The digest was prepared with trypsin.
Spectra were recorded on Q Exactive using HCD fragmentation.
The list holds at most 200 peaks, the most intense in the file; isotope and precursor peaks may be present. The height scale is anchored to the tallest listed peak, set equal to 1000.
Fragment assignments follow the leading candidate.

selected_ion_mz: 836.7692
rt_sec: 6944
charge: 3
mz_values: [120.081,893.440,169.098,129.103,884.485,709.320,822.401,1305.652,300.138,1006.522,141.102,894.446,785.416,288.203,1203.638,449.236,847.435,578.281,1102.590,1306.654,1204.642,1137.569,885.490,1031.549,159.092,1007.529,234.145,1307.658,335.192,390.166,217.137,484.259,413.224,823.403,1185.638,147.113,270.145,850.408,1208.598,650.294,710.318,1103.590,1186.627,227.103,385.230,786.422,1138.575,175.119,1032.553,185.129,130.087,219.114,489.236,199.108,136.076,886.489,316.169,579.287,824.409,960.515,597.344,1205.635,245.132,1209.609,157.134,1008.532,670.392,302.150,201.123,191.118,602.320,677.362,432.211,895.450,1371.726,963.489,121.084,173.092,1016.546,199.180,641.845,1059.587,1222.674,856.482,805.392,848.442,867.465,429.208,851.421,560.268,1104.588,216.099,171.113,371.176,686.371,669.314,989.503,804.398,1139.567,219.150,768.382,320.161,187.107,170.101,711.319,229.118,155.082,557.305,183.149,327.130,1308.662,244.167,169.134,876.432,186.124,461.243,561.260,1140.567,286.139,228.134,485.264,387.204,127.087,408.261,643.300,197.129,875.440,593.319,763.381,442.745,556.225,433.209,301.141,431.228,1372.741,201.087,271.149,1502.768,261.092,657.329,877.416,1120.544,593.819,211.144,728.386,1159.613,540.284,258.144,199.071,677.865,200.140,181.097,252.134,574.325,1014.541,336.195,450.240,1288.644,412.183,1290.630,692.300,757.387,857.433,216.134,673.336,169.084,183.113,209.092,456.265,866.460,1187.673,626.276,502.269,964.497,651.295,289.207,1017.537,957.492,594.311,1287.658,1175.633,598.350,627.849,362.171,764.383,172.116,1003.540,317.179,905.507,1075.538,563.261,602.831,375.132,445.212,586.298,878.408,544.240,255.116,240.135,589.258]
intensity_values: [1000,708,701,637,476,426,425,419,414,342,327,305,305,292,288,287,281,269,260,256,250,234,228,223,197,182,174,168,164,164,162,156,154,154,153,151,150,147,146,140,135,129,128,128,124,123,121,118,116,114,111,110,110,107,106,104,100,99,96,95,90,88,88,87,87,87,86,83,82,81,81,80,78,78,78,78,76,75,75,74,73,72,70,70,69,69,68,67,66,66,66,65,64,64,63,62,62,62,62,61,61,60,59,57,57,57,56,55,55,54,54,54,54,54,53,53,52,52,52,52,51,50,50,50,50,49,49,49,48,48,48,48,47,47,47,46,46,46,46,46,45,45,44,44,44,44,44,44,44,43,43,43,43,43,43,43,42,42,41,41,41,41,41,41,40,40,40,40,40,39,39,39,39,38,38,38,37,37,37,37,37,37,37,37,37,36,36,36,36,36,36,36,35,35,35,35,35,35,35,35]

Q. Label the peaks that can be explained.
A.
m/z 147.11: y1 +K
m/z 234.15: y2 +S
m/z 335.19: y3 +T
m/z 449.24: y4 +N
m/z 578.28: y5 +E
m/z 709.32: y6 +M
m/z 822.40: y7 +L
m/z 893.44: y8 +A
m/z 1006.52: y9 +I
m/z 1137.57: y10 +M
m/z 1208.60: y11 +A
m/z 1305.65: y12 +P
m/z 557.31: b6
m/z 670.39: b7 +L
m/z 785.42: b8 +D
m/z 884.49: b9 +V
m/z 442.75: b9^2+
m/z 1031.55: b10 +F
m/z 1102.59: b11 +A
m/z 1203.64: b12 +T
m/z 602.32: b12^2+
m/z 1371.73: b14 +PA
m/z 686.37: b14^2+
m/z 1502.77: b15 +M
m/z 129.10: y1-H2O
m/z 130.09: y1-NH3
m/z 216.13: y2-H2O
m/z 317.18: y3-H2O
m/z 159.09: y3-H2O^2+
m/z 431.23: y4-H2O
m/z 432.21: y4-NH3
m/z 560.27: y5-H2O
m/z 692.30: y6-NH3
m/z 804.40: y7-H2O
m/z 875.44: y8-H2O
m/z 989.50: y9-NH3
m/z 1120.54: y10-NH3
m/z 1287.66: y12-H2O
m/z 141.10: b3-H2O^2+
m/z 540.28: b6-NH3
m/z 768.38: b8-NH3
m/z 867.47: b9-NH3
m/z 1185.64: b12-H2O
m/z 593.32: b12-H2O^2+
m/z 641.85: b13-H2O^2+
m/z 677.36: b14-H2O^2+
m/z 957.49: b19-NH3^2+
m/z 155.08: int AT-H2O
m/z 157.13: int IA-CO
m/z 169.10: int PA
m/z 171.11: int LG
m/z 173.09: int AT
m/z 181.10: int TP-H2O
m/z 185.13: int IA
m/z 191.12: int FA-CO
m/z 199.11: int TP
m/z 200.14: int NL-CO
m/z 201.12: int LD-CO
m/z 216.10: int NT
m/z 217.14: int MI-CO
m/z 219.11: int FA
m/z 228.13: int NL
m/z 229.12: int LD
m/z 240.14: int LGS-H2O
m/z 245.13: int MI
m/z 252.13: int ATP-H2O
m/z 258.14: int LGS
m/z 261.09: int ME
m/z 270.15: int ATP
m/z 300.14: int PAM
m/z 302.15: int FAT-H2O
m/z 316.17: int AMI
m/z 320.16: int FAT
m/z 362.17: int DVF
m/z 375.13: int MEN
m/z 387.20: int AMIA
m/z 413.22: int PAMI
m/z 433.21: int DVFA
m/z 445.21: int ALME
m/z 484.26: int PAMIA
m/z 597.34: int PAMIAL
m/z 120.08: Imm-F
m/z 121.08: Imm-F isotope
m/z 170.10: int PA isotope
m/z 271.15: int ATP isotope
m/z 301.14: int PAM isotope
m/z 336.20: y3 isotope
m/z 450.24: y4 isotope
m/z 485.26: int PAMIA isotope
m/z 579.29: y5 isotope
m/z 593.82: b12-H2O^2+ isotope
m/z 598.35: int PAMIAL isotope
m/z 677.87: b14-H2O^2+ isotope
m/z 710.32: y6 isotope
m/z 711.32: y6 2nd isotope
m/z 786.42: b8 isotope
m/z 823.40: y7 isotope
m/z 824.41: y7 2nd isotope
m/z 885.49: b9 isotope
m/z 886.49: b9 2nd isotope
m/z 894.45: y8 isotope
m/z 895.45: y8 2nd isotope
m/z 1007.53: y9 isotope
m/z 1008.53: y9 2nd isotope
m/z 1032.55: b10 isotope
m/z 1103.59: b11 isotope
m/z 1104.59: b11 2nd isotope
m/z 1138.58: y10 isotope
m/z 1204.64: b12 isotope
m/z 1205.64: b12 2nd isotope
m/z 1209.61: y11 isotope
m/z 1306.65: y12 isotope
m/z 1307.66: y12 2nd isotope
m/z 1308.66: y12 3rd isotope
m/z 1372.74: b14 isotope

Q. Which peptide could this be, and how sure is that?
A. KLGSGNLDVFATPAMIALMENTSK
Estimated confidence: firm, 99%

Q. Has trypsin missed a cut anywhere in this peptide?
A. The sequence shows 1: after K1.